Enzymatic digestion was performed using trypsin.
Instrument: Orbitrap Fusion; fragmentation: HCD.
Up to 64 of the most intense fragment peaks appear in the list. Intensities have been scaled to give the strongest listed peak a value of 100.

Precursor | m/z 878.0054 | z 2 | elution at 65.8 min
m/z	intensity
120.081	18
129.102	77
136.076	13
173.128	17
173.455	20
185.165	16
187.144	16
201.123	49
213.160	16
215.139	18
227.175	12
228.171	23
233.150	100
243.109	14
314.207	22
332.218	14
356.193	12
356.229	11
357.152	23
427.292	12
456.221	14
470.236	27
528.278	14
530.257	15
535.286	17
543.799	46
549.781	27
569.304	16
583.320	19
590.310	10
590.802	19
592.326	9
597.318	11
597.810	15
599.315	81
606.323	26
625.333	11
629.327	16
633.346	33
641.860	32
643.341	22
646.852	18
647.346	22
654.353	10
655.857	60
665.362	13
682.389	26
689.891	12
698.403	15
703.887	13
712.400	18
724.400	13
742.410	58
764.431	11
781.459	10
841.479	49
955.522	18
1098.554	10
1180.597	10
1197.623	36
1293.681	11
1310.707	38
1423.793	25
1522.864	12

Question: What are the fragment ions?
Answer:
ion	m/z
y2	233.15
b11^2	599.32
b12^2	655.86
b7	742.41
b8	841.48
int. VT	201.12
b12	1310.71
b11	1197.62
int. NNQL	470.24
b13	1423.79
b2	228.17
int. NNQ	357.15
b12-NH3^2	647.35
y3-H2O	314.21
b11-NH3^2	590.80
y2-H2O	215.14
b13^2	712.40
b12-H2O^2	646.85
b9	955.52
int. VT-CO	173.13
b10^2	535.29
int. IV	213.16
b6	629.33
int. IV-CO	185.17
int. VNNQ	456.22
b5	528.28
y3	332.22
int. NQ	243.11
b13-NH3^2	703.89
b7-H2O	724.40
y4-H2O	427.29
int. LL	227.18
int. NQL	356.19
b14	1522.86
b12-NH3	1293.68
b3	356.23
b11-H2O^2	590.31
b11-NH3	1180.60

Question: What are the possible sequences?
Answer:
1. VKQGDTIVNNQLLVTL (very strong, 99%)

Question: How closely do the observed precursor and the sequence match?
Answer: Taking 878.0042 as the calculated m/z, the error equals +1.4 ppm.